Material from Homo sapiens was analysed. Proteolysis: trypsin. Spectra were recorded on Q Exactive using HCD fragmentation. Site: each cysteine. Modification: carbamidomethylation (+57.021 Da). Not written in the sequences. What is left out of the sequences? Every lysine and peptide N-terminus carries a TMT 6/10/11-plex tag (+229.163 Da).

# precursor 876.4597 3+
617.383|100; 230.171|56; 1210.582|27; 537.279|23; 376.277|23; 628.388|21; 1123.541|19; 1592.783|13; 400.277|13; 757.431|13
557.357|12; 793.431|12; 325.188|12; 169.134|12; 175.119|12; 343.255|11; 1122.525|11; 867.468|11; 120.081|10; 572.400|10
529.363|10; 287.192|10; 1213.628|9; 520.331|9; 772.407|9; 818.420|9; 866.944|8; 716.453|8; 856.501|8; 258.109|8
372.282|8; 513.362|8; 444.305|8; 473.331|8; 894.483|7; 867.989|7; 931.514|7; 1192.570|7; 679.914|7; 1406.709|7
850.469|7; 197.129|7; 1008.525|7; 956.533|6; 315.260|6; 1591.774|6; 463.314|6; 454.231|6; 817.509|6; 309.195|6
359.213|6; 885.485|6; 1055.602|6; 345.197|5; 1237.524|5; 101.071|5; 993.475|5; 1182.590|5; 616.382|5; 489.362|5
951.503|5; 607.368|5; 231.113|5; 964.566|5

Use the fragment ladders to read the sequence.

Precursor record: m/z 876.4597 | charge 3+ | neutral mass 2626.357 Da.

The y ladder begins at 19.018 (water plus a proton) and is read from the C-terminus:
y1 376.277: +357.259 = K(+229.16)
y2 463.314: +87.037 = S
y3 520.331: +57.017 = G
y4 617.383: +97.052 = P
y5 716.453: +99.070 = V
y6 817.509: +101.056 = T
y7 964.566: +147.057 = F
Going from the last y ion to the whole peptide (MH+): 1662.80 = unidentified residues

In the b series, reading runs from the N-terminus and begins at a proton (1.007):
b1 343.255: +342.248 = L/I with the terminal +229.16
b2 444.305: +101.050 = T
b3 607.368: +163.063 = Y
b? 793.431: +186.063 = possibly W, or A + D, or E + G
b? 894.483: +101.052 = T
b? 951.503: +57.020 = G
b? 1008.525: +57.022 = G
b? 1123.541: +115.016 = tentatively D
b? 1210.582: +87.041 = S
b? 1406.709: +196.127 = possibly P + V

From b 1406.709, y 964.566 and the neutral mass: 257.10 = possibly A + W, or C(+57.02) + P, or E + Q

The steps fix LTY<186.063>TGG<115.016>S<196.127><257.10>FTVPGSK, where a mass stands for residues that they leave open. L stands for leucine or isoleucine, which have the same mass.

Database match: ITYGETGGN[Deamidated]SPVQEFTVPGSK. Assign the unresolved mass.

186.063 = GE (calculated 186.064)
115.016 = N[Deamidated] (calculated 115.027)
196.127 = PV (calculated 196.121)
257.10 = QE (calculated 257.101)
The whole peptide comes to 2626.353 Da, against 2626.357 measured.

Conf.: 0.99
Fragment matches: 617.383 (y4); 230.171 (intact tag); 1210.582 (b10); 376.277 (y1); 1123.541 (b9); 793.431 (b5); 325.188 (int(PVQ)); 169.134 (int(PV-CO)); 343.255 (b1); 120.081 (imm F); 520.331 (y3); 716.453 (y5); 258.109 (int(QE)); 444.305 (b2); 894.483 (b6); 1192.570 (b10-H2O); 1406.709 (b12); 197.129 (int(PV)); 1008.525 (b8); 315.260 (a1); 463.314 (y2); 454.231 (int(PVQE)); 817.509 (y6); 309.195 (y4++); 101.071 (imm Q); 1182.590 (a10); 951.503 (b7); 607.368 (b3); 964.566 (y7)